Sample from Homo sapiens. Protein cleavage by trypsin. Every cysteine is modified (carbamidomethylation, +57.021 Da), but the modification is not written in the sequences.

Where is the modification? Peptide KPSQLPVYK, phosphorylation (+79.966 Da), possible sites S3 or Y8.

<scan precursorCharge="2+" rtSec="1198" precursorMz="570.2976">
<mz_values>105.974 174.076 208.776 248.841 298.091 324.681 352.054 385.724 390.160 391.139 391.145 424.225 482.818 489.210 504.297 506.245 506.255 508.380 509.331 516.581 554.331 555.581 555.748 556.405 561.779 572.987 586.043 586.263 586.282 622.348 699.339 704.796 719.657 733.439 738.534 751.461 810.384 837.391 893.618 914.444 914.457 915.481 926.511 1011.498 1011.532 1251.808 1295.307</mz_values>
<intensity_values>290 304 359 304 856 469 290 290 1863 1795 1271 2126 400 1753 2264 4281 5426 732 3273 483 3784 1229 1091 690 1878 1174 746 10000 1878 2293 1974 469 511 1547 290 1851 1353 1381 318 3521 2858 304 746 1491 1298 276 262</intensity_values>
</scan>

With the modification on Y8 there is a fit to b5 at 554.331, y4 at 586.263 and y5 at 699.339; with it on S3 there is not. KPSQLPVY[Phospho]K, with Y8 as the site.

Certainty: 99%
Fragment ions: 489.210 is y3 | 586.263 is y4 | 699.339 is y5 | 914.444 is y7 | 1011.498 is y8 | 506.245 is y8++ | 554.331 is b5 | 810.384 is y6-NH3 | 424.225 is b4-NH3 | 561.779 is p-NH3++